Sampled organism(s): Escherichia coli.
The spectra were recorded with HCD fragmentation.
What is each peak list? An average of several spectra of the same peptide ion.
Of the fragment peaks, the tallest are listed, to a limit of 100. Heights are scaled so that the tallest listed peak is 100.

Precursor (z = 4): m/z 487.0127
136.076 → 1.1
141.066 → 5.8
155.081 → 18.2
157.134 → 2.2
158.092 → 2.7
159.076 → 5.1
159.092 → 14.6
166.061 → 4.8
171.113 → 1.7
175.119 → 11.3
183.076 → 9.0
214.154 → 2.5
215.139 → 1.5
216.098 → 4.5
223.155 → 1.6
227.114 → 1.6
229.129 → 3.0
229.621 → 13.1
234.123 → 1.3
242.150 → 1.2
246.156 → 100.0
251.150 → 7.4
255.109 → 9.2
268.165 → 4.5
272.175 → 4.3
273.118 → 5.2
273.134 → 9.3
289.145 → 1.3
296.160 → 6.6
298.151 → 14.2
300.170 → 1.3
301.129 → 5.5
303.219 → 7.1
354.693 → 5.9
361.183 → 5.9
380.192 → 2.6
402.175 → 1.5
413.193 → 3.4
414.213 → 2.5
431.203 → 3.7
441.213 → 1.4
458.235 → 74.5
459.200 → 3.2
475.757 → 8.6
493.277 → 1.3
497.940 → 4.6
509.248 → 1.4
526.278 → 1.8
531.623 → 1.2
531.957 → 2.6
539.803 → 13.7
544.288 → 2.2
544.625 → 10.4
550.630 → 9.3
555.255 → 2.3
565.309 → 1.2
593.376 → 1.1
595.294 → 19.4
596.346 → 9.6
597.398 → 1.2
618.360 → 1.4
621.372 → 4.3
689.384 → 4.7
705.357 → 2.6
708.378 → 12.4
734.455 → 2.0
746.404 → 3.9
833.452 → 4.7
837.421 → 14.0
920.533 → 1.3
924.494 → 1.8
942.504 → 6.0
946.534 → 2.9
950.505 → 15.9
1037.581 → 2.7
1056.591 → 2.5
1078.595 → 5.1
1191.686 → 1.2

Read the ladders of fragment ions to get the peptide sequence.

Converting the precursor at m/z 487.0127 (4+) to neutral mass gives 1944.022 Da.

y series, read from the C-terminus, starting from water plus a proton (19.018):
y1 175.119: +156.101 = R
y2 246.156: +71.037 = A
y3 361.183: +115.027 = D
y4 458.235: +97.052 = P
y5 595.294: +137.059 = H
y6 708.378: +113.084 = L/I
y7 837.421: +129.043 = E
y8 950.505: +113.084 = L/I
y9 1078.595: +128.090 = K
y10 1191.686: +113.091 = L/I
Gap between the last y ion and the whole peptide (MH+): 753.34 = a stretch of undetermined residues

From the N-terminus, the b series, with one proton (1.007) as its origin:
b? 183.076: +182.069 = a stretch of undetermined residues
b? 296.160: +113.084 = L/I

Across the two ladders, b 296.160 to the complement of y 1191.686: 458.19 = a stretch of undetermined residues

Result: (182.069 Da)L(458.19 Da)LKLELHPDAR, incomplete where a mass is shown. I and L are not distinguished.

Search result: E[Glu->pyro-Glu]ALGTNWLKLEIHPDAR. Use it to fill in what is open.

E[Glu->pyro-Glu]A weighs 182.069, for the gap of 182.069.
GTNW weighs 458.191, for the gap of 458.19.
Calculated mass 1944.022 Da; observed 1944.022 Da.

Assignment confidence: 99%
Peaks accounted for:
141.066 internal GT-H2O
155.081 a2
158.092 y1-NH3
159.076 internal GT
159.092 immonium W
171.113 internal LG
175.119 y1
183.076 b2
216.098 internal TN
223.155 internal IH-CO
229.129 y2-NH3
229.621 y4++
242.150 internal ALG
246.156 y2
251.150 internal IH
255.109 internal GTN-H2O
268.165 a3
272.175 internal WL-CO
273.118 internal GTN
273.134 internal NW-CO
289.145 y5-H2O++
296.160 b3
298.151 y5++
300.170 internal WL
301.129 internal NW
354.693 y6++
361.183 y3
380.192 internal EIH
402.175 internal TNW
414.213 internal NWL
441.213 y4-NH3
458.235 y4
459.200 internal GTNW
475.757 y8++
493.277 internal LEIH
497.940 y12+++
531.623 y13+++
539.803 y9++
550.630 y14+++
595.294 y5
596.346 y10++
689.384 y11++
708.378 y6
746.404 y12++
837.421 y7
950.505 y8
1078.595 y9
1191.686 y10